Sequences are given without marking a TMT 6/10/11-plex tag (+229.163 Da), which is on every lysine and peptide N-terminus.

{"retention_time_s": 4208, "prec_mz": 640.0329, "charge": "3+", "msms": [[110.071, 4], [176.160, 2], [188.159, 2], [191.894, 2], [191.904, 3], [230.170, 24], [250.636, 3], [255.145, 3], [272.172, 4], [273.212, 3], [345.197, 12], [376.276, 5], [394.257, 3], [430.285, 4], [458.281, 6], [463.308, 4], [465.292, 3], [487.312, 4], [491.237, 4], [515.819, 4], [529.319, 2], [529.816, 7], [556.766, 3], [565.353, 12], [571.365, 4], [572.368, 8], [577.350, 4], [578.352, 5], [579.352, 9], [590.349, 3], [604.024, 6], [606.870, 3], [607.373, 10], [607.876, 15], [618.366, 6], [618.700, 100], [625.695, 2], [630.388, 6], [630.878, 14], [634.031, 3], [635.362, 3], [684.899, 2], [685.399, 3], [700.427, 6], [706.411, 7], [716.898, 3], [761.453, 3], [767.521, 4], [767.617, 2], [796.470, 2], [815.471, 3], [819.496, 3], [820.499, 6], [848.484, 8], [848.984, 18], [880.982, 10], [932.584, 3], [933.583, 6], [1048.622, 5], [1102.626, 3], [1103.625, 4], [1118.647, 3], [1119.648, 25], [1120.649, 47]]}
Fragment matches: 230.170 intact tag; 255.145 y2-NH3; 272.172 y2; 273.212 a1; 394.257 b3++; 465.292 b5++; 529.816 b6++; 579.352 b7++; 618.700 parent-CH4SO+++; 634.031 parent-H2O+++; 716.898 b9++; 796.470 y7-CH4SO
Sequence: AKEAAEVM[Oxidation]QLTPR
Confidence: probable, 90%
Mods: oxidation on M8 | Chemical formula: C77[13C]8H146N20[15N]2O25S | Calculated monoisotopic mass: 1917.0759 Da | Precursor error: +0.5 ppm | Cleavages seen: 6 of 12

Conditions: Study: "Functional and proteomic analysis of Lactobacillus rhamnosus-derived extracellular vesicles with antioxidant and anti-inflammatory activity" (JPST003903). Sample source (organism): Lacticaseibacillus rhamnosus. Experimental condition: strain: BS-Pro-8 (KCTC 15876BP); material: bacterial vesicles (extracellular vesicles and cell-derived vesicles, pooled); method: TMT 6-plex, nano-LC C18, Orbitrap Exploris 480; tmt channels: extracellular vesicles and cell-derived vesicles. Cleaved with trypsin. Fragmentation was done with HCD.